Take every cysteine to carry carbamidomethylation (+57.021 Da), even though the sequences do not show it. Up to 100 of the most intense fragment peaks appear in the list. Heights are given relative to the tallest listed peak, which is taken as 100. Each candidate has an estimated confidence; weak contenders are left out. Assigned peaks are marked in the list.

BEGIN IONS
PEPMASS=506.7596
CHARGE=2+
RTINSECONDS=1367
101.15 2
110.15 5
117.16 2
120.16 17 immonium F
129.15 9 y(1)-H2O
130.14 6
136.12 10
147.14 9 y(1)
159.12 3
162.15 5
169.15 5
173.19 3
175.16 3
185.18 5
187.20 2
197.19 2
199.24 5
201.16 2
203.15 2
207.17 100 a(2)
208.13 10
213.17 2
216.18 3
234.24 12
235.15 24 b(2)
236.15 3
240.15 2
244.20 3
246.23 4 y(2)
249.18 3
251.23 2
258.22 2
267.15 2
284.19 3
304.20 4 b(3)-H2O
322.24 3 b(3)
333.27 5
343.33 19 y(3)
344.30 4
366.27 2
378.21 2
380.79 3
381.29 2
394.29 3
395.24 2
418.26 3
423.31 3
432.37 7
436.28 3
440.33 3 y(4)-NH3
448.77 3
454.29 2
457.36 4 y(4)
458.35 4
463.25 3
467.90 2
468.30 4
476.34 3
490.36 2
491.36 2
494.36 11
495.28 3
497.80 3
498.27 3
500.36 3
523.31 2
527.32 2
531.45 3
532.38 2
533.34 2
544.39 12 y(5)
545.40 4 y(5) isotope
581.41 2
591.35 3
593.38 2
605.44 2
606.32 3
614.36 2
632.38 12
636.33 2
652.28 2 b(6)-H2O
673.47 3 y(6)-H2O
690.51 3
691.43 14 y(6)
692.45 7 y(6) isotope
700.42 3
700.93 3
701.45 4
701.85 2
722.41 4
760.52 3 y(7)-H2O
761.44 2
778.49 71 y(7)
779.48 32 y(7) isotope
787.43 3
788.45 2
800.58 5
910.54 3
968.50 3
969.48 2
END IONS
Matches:
* SFSFSNPVK (confidence 99%)
PTMs: none
Error: +2.1 ppm
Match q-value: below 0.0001
From protein: Pre-mRNA processing ribonucleoprotein, binding domain protein (Nmar_1391, A9A3M5)
Location: 22-30
Protein's organism: Nitrosopumilus maritimus
Order taken from the database: S1-F2

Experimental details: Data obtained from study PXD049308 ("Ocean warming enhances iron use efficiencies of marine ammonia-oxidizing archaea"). The sample derives from Nitrosopumilus maritimus SCM1. The sample: strain: SCM1; material: whole cells; medium: trace metal clean medium with 1 mM ammonia. Enzyme used for proteolysis: trypsin. Run on Orbitrap Fusion. Fragment tolerance: 0.5 m/z.